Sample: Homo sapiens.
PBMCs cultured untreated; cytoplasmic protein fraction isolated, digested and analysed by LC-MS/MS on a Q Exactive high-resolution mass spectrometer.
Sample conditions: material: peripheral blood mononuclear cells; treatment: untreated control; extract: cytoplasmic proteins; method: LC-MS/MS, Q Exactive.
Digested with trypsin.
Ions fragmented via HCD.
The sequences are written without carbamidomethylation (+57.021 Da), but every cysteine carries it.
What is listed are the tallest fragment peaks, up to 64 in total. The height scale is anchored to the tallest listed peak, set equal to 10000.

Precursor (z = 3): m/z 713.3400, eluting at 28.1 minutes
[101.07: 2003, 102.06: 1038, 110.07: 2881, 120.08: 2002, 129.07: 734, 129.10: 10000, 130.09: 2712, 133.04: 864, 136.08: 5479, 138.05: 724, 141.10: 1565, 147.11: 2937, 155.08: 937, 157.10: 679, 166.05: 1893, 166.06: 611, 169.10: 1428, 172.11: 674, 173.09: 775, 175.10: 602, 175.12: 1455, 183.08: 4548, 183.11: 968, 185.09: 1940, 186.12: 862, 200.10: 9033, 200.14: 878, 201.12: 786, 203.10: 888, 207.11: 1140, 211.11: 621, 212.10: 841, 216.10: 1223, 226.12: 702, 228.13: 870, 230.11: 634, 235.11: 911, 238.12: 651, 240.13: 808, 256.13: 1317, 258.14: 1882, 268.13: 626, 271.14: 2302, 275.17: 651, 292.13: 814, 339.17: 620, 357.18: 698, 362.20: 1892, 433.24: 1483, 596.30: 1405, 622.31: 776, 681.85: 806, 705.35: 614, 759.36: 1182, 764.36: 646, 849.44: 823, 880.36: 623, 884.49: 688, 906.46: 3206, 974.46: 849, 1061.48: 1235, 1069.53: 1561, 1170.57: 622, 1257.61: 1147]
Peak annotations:
* 147.11 = y1
* 275.17 = y2
* 362.20 = y3
* 433.24 = y4
* 596.30 = y5
* 759.36 = y6
* 974.46 = y8
* 1061.48 = y9
* 200.10 = b2
* 271.14 = b3
* 129.10 = y1-H2O
* 130.09 = y1-NH3
* 258.14 = y2-NH3
* 173.09 = y3-NH3++
* 183.08 = b2-NH3
* 172.11 = a2
* 101.07 = immonium Q
* 136.08 = immonium Y
Peptide candidates: {"AQAYQ(+0.98)TGKDISTNYYASQK": 0.90, "AQAYQTGKDISTNYYASQK isolated at M+1": 0.05}
Modified residues: deamidation on Q5 | Protein match: Endoplasmin (HSP90B1, P14625) | Protein's organism: Homo sapiens | Neutral mass: 2136.998 Da | Order not fixed by the main ion series: A1-Q2, Y4-I10, T12-N13